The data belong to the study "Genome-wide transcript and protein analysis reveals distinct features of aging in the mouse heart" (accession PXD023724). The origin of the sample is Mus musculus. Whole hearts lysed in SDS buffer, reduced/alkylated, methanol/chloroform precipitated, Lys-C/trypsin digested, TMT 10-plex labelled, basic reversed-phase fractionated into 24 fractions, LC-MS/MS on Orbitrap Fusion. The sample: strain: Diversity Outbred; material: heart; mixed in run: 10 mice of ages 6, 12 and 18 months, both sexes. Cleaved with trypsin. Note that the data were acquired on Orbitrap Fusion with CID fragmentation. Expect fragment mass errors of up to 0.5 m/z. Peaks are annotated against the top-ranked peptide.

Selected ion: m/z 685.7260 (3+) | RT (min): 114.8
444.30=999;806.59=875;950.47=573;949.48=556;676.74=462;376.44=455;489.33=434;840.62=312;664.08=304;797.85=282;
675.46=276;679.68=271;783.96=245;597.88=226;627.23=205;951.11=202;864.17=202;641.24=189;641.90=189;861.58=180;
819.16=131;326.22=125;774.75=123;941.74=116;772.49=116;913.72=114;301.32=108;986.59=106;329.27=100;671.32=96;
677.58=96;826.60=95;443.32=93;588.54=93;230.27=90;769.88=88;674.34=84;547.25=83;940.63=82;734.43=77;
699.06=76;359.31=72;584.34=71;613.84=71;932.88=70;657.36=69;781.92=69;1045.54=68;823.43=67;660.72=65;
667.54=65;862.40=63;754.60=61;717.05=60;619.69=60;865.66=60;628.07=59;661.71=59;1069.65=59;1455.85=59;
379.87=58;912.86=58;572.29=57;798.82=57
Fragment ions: 376.44: y1; 489.33: y2; 588.54: y3; 675.46: y4; 861.58: y6; 1069.65: y8; 699.06: y11²⁺; 806.59: y13²⁺; 864.17: y14²⁺; 329.27: b1; 444.30: b2; 572.29: b3; 772.49: b5; 443.32: b6²⁺; 986.59: b7; 597.88: b9²⁺; 734.43: b12²⁺; 783.96: b13²⁺; 840.62: b14²⁺; 359.31: y1-NH3; 754.60: b5-H2O; 301.32: a1; 641.24: b10²⁺ or b4-H2O; 774.75: y5 or b13-H2O²⁺; 679.68: parent-H2O³⁺; 862.40: y6 isotope
Best hit: (tmt)-VDQSILTGESVSVIK(tmt) plus a sodium ion in place of a proton (+21.982 Da), site not determined
How sure: probable, 90%
Lower-ranked matches: none
Observed mass: 2054.156 Da